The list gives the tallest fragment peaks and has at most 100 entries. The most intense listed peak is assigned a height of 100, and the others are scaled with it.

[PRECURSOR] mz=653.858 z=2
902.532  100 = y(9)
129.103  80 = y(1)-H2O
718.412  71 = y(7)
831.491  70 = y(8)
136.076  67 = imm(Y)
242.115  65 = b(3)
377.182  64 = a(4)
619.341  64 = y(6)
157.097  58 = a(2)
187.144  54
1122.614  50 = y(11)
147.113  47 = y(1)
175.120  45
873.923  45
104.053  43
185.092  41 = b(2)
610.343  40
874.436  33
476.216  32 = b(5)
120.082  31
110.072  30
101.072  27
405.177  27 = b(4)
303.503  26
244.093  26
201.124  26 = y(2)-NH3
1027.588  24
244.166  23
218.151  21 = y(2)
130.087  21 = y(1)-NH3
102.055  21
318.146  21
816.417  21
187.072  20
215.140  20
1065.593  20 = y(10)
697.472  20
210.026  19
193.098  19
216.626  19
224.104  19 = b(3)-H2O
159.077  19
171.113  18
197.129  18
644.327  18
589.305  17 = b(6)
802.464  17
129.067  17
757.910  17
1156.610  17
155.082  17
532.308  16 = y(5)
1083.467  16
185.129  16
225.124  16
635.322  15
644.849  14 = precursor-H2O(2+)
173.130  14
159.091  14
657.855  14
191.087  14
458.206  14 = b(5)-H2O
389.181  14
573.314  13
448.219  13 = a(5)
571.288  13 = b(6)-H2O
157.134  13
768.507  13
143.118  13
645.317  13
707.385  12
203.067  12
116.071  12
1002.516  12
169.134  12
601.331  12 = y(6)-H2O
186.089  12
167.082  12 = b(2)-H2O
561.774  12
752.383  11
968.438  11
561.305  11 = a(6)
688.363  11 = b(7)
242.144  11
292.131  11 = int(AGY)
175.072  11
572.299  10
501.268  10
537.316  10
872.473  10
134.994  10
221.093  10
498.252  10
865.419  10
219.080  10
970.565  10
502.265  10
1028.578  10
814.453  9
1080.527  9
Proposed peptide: (+26.02)-SAGYALVSSNLAK
Posterior probability: 50%
Measured neutral mass: 1305.701 Da

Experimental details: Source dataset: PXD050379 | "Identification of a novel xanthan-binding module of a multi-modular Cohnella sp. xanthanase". The sample is from Cohnella sp. Culture supernatants in LDS buffer, short NuPAGE run, in-gel trypsin digestion; nanoLC C18 110 min gradient on Q Exactive HF-X, positive DDA HCD; MaxQuant LFQ. Experimental condition: strain: 56 VKM B-36720; genome: JAZDQE000000000; material: culture supernatant (secretome); extract: in-gel tryptic digest. Protein digestion was performed with trypsin. Fragmentation: HCD.